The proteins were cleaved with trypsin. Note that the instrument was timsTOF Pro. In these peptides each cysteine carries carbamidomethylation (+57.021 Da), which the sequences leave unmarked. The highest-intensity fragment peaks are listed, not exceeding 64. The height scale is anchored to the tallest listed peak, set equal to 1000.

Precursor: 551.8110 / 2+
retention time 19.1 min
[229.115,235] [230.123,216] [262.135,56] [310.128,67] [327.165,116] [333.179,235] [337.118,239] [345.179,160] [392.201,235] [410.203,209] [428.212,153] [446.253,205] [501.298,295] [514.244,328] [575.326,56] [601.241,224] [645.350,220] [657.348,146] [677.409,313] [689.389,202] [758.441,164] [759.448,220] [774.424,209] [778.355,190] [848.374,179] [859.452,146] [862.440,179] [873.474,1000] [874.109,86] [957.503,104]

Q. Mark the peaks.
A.
262.135: y2 +DK
333.179: y3 +A
446.253: y4 +L
645.350: y6 +AQ
758.441: y7 +I
873.474: y8 +D
345.179: b3 +TKD
657.348: b6 +IAQ
327.165: b3-H2O
428.212: DIAQ internal

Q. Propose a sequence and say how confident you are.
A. TKDIAQLADK
How sure: confident